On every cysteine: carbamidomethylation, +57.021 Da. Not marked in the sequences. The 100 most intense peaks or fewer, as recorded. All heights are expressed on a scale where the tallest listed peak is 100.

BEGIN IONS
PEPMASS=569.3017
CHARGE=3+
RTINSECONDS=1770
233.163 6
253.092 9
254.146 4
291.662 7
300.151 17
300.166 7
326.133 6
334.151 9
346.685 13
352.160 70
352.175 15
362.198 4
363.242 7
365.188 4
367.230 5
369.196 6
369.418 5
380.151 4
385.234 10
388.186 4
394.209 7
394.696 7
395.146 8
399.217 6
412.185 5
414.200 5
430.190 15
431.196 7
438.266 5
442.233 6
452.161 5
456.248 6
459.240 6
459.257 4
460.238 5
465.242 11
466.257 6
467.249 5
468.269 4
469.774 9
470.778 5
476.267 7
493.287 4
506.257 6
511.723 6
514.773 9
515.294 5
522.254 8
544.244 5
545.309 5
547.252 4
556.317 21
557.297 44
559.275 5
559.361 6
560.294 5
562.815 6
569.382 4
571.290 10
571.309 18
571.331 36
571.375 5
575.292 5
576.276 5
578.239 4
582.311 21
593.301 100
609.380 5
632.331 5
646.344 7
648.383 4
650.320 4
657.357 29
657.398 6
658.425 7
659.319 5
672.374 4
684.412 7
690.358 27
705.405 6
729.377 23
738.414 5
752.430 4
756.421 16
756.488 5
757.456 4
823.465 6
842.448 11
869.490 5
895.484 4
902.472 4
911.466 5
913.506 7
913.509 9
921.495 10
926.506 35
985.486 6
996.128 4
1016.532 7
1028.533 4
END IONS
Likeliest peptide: DHVLQPPYVVKPNAE (99%)
PTMs: none
Formula: C78H120N20O23
Error: -0.1 ppm
Matched intensity: 38%
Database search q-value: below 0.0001
Source protein: D-alanine--D-alanine ligase (ddl, Q9A5A9)
Location: 136-150
Organism: Caulobacter vibrioides
Peptide ends: one end was not made by the enzyme
Fragment matches:
253.092: b2
334.151: b3-18
352.160: b3
394.209: b7^2
412.185: y4-18
430.190: y4
431.196: y4 13C
438.266: int VLQP
459.257: int PYVV
465.242: b4
557.297: y10^2
575.292: b5-18
576.276: b5-17
593.301: b5
657.357: y6
690.358: b6
738.414: y7-18
756.421: y7
1016.532: y9

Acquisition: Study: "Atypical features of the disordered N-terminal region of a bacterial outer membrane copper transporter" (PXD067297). The analysed material came from Caulobacter vibrioides NA1000. Recorded for this sample: strain: NA1000; medium: PYE. The sample was digested using trypsin. The measurements were made on timsTOF Pro.